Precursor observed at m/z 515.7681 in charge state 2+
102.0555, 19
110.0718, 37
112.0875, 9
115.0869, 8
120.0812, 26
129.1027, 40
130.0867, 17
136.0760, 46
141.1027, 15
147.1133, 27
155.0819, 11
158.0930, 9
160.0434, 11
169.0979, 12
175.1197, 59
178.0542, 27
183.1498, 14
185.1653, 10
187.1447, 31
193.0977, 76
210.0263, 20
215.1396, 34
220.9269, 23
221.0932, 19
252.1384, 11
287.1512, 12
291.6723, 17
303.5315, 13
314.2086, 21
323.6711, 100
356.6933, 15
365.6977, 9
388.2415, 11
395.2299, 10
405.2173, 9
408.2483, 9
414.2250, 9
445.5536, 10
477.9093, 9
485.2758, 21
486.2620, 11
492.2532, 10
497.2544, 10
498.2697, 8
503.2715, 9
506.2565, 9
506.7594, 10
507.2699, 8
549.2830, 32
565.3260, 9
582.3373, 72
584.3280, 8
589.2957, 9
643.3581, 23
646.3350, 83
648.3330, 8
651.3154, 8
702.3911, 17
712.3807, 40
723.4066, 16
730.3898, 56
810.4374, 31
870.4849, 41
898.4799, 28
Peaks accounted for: 147.1133 (y1 +K); 395.2299 (y3 +FT); 723.4066 (y7); 810.4374 (y8 +S); 221.0932 (b2 +GY); 129.1027 (y1-H2O); 130.0867 (y1-NH3); 193.0977 (a2); 506.7594 (precursor-H2O^2); 120.0812 (F immonium); 136.0760 (Y immonium)
Proposed peptide: GYSGTAVFTK, secure
Modified residues: none
Molecular formula: C47H71N11O15
Precursor mass error: +8.3 ppm
Bonds covered: 4 of 9
Protein: Exodeoxyribonuclease III (KB449_28470, A0ABT6TQ74)
Precursor neutral mass: 1029.522 Da

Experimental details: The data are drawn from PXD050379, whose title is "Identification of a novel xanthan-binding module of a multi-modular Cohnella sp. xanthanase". The sample analysed here came from Cohnella sp. Recorded for this sample: strain: 56 VKM B-36720; genome: JAZDQE000000000; material: culture supernatant (secretome); extract: in-gel tryptic digest. Proteolysis was carried out with trypsin. Spectra were recorded on Q Exactive HF using HCD fragmentation.